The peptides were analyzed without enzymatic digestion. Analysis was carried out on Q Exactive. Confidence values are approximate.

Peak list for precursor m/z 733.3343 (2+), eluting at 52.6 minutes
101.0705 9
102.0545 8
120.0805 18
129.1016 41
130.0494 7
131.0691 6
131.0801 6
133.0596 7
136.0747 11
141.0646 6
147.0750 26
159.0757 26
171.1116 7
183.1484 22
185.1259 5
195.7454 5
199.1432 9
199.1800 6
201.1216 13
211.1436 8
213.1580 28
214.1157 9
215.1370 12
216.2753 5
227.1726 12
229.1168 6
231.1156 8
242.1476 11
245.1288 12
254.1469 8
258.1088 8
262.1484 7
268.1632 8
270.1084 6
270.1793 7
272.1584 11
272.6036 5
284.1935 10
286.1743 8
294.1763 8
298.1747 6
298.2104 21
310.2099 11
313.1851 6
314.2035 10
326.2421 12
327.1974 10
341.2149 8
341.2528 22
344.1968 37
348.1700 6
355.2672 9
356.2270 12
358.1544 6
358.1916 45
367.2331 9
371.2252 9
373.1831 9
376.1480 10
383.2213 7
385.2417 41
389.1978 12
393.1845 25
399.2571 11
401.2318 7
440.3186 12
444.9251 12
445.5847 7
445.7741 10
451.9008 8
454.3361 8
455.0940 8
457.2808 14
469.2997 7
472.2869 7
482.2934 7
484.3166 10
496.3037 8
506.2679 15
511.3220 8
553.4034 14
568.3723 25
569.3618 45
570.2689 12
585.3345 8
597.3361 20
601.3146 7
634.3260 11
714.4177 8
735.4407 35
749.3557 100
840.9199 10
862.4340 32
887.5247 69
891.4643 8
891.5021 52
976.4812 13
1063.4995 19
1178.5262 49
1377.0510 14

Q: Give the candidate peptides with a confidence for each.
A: GTEDSNIDQLMSR (99%)

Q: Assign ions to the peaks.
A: 101.0705 -> immonium Q; 102.0545 -> immonium E; 131.0801 -> a2; 141.0646 -> b2-H2O; 159.0757 -> b2; 245.1288 -> y2-NH3; 262.1484 -> y2; 270.1084 -> b3-H2O; 373.1831 -> internal QLM; 393.1845 -> y3; 506.2679 -> y4; 634.3260 -> y5; 749.3557 -> y6; 862.4340 -> y7; 976.4812 -> y8; 1063.4995 -> y9; 1178.5262 -> y10

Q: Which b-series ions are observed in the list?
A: b2.

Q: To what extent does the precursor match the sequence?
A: The error is +1.8 ppm, given a calculated m/z of 733.3330.